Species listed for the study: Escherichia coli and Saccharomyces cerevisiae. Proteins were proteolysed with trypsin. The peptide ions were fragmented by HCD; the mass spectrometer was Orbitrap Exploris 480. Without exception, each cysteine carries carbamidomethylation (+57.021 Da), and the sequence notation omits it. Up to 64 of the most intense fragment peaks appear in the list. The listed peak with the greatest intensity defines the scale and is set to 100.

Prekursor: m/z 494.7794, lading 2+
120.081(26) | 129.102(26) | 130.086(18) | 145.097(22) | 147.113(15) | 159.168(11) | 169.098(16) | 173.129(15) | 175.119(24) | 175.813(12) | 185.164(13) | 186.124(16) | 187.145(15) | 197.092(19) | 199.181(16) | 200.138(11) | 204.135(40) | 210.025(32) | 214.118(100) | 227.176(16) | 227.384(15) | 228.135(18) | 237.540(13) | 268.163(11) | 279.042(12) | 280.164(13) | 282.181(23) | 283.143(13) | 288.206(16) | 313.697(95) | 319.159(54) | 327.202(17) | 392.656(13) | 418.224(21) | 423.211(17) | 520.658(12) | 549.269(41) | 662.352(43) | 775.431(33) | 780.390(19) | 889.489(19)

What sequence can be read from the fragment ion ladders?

The neutral mass calculated from the precursor m/z 494.7794 and charge 2+ is 987.544 Da.

y ions in order from the C-terminus, measured from water plus a proton (19.018):
y1 147.113: +128.095 = K
y2 204.135: +57.022 = G
y3 319.159: +115.024 = D
y4 418.224: +99.065 = V
y5 549.269: +131.045 = M
y6 662.352: +113.083 = L/I
y7 775.431: +113.079 = L/I
y8 889.489: +114.058 = N
What remains between the final y ion and the whole peptide (MH+)? 99.06 = V

b-ion ladder, read starting at the N-terminus, from a single proton (1.007):
b2 214.118: +213.111 = a gap, perhaps G + R, or N + V
b3 327.202: +113.084 = L/I

So the match is VNILMVDGK, and its mass works out to 987.542 Da. The steps do not tell L from I, so the letters chosen there are not shown by the ladders.

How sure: 0.99
Peaks accounted for: 214.118 [b2] | 319.159 [y3] | 662.352 [y6] | 549.269 [y5] | 204.135 [y2] | 775.431 [y7] | 129.102 [y1-18] | 418.224 [y4] | 889.489 [y8] | 197.092 [b2-17] | 228.135 [int NI] | 130.086 [y1-17] | 327.202 [b3] | 227.176 [int IL] | 199.181 [int IL-28] | 186.124 [a2] | 147.113 [y1] | 200.138 [int NI-28]